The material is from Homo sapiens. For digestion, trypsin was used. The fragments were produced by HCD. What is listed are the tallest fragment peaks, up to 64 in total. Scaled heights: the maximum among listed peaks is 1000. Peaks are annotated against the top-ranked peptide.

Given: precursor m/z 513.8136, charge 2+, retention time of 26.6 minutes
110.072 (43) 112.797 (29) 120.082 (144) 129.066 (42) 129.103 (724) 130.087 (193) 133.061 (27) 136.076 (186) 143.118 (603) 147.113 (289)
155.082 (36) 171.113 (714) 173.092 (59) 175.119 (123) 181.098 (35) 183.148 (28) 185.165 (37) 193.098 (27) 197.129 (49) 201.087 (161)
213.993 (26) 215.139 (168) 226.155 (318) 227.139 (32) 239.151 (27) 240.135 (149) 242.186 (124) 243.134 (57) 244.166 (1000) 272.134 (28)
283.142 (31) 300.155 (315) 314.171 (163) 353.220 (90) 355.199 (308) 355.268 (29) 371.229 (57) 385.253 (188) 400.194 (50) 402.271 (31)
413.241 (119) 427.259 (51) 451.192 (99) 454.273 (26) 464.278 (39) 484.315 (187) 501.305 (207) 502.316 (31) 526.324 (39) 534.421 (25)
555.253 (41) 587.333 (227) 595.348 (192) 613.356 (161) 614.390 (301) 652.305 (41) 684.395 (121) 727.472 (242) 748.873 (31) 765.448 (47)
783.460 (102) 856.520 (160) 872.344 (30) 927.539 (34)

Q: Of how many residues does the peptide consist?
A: 9 amino acid residues.

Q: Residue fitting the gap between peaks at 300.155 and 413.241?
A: The gap equals 113.086 and corresponds to leucine or isoleucine (L/I), which has a residue mass of 113.084.

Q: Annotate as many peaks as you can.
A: y1-H2O 129.10; y1-NH3 130.09; a2 143.12; y1 147.11; b2 171.11; internal-AQ(deam)-CO 173.09; internal-AQ(deam) 201.09; internal-Q(deam)I-CO 215.14; y2-H2O 226.16; y2-NH3 227.14; internal-LK 242.19; internal-Q(deam)I 243.13; y2 244.17; b3 300.16; internal-AQ(deam)I 314.17; internal-LKE-H2O 353.22; y3-H2O 355.20; internal-ILK 355.27; internal-LKE 371.23; b4 413.24; internal-AQ(deam)IL 427.26; y8++ 464.28; internal-Q(deam)ILK 484.32; y4 501.31; b5 526.32; y5 614.39; y6 727.47; b7-H2O 765.45; b7 783.46; y7 856.52

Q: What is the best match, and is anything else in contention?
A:
  VAQ(deam)ILKEPK | near certain

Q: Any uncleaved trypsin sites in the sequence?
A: Yes, 1; the enzyme did not cut after K6.